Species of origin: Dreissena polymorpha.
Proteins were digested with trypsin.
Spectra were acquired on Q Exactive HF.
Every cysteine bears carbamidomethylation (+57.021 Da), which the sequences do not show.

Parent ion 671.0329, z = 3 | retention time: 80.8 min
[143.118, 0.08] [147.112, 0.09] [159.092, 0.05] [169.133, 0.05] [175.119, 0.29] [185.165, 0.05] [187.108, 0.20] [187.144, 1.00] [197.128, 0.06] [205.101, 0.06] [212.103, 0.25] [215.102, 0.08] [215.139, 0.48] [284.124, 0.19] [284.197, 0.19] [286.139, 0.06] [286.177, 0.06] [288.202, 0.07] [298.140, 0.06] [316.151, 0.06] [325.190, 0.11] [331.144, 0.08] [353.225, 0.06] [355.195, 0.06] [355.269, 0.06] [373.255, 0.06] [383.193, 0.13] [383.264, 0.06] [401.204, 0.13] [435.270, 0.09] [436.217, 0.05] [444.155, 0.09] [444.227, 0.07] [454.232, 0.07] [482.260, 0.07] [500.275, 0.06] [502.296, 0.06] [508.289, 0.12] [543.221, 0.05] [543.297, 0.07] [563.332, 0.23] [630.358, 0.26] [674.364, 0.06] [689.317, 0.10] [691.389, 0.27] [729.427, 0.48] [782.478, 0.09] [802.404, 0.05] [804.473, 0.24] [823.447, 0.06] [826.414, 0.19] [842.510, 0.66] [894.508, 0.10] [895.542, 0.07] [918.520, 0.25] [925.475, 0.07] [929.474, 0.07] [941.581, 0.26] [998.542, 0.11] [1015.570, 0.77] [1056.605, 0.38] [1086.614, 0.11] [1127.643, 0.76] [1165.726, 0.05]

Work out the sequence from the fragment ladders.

Precursor m/z 671.0329 at 3+ works out to 2010.077 Da neutral mass.

y ladder from the C-terminus, baseline water + proton = 19.018:
y1 175.119: +156.101 = R
y2 288.202: +113.083 = L/I
y3 435.270: +147.068 = F
y4 563.332: +128.062 = Q
y5 691.389: +128.057 = Q
y6 804.473: +113.084 = L/I
y7 918.520: +114.047 = N
y8 1015.570: +97.050 = P
y9 1086.614: +71.044 = A
Gap between the last y ion and the whole peptide (MH+): 924.47 = a stretch that the mass alone does not identify

b ladder, read from the N-terminal end, beginning with a proton (1.007):
b? 284.197: +283.190 = a stretch that the mass alone does not identify
b? 383.264: +99.067 = V
b? 543.297: +160.033 = C(+57.02)
b? 826.414: +283.117 = a gap that fits P + W (order open)
b? 925.475: +99.061 = V

Combined: {283.190}VC{283.117}VAPNLQQFLR. These steps give only the mass of each gap. Read L as L or I.

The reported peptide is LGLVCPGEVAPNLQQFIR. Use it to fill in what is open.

LGL weighs 283.190, for the gap of 283.190.
PGE weighs 283.117, for the gap of 283.117.
Calculated mass 2010.072 Da; observed 2010.077 Da.

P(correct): 0.99
Identified fragments:
a2 143.118
y1 175.119
int PGE 284.124
b3 284.197
int GEV 286.139
y2 288.202
int PNL 325.190
a4 355.269
int PGEV 383.193
b4 383.264
y3 435.270
int CPGE 444.155
int PGEVA 454.232
y8²⁺ 508.289
b5 543.297
y4 563.332
y5-NH3 674.364
y5 691.389
y6 804.473
b8 826.414
y7 918.520
b9 925.475
y8-NH3 998.542
y8 1015.570
y9 1086.614